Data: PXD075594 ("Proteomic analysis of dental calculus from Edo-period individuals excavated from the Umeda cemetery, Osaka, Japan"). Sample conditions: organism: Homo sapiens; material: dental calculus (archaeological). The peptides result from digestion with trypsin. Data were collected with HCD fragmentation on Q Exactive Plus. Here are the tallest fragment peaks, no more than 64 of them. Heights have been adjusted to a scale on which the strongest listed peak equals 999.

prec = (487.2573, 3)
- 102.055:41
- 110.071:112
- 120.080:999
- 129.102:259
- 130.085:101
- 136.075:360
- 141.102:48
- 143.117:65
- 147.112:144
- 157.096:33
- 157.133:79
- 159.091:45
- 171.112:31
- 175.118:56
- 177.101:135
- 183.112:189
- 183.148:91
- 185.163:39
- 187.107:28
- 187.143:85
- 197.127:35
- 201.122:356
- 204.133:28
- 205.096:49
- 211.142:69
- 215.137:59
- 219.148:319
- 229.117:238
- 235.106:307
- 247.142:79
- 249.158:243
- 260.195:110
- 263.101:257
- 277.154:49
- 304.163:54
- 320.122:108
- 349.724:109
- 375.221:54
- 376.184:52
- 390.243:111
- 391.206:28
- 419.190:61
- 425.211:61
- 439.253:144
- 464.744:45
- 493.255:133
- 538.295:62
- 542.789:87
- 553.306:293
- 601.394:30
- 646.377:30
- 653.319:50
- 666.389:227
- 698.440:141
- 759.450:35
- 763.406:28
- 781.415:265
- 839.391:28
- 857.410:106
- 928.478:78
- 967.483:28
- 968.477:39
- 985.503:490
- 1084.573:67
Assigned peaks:
y1 147.11
y3 390.24
y4 553.31
y4 2+ 277.15
y5 666.39
y6 781.42
y7 928.48
y7 2+ 464.74
y8 985.50
y8 2+ 493.26
y9 1084.57
y9 2+ 542.79
b2 229.12
b3 376.18
y1-H2O 129.10
y1-NH3 130.09
y6-H2O 763.41
y8-NH3 968.48
a2 201.12
VG internal 157.10
GF-CO internal 177.10
GF internal 205.10
FV-CO internal 219.15
DF-CO internal 235.11
FV internal 247.14
DF internal 263.10
FVG internal 304.16
GFD internal 320.12
DFVG internal 419.19
immonium F 120.08
immonium Y 136.08
Shortlist: {"LDFVGFDIYSRK": "very strong, 99%"}
Modifications: none | Error: -0.4 ppm | Intensity explained: 71% | Backbone bonds with an ion: 9 of 11 | Precursor neutral mass: 1458.750 Da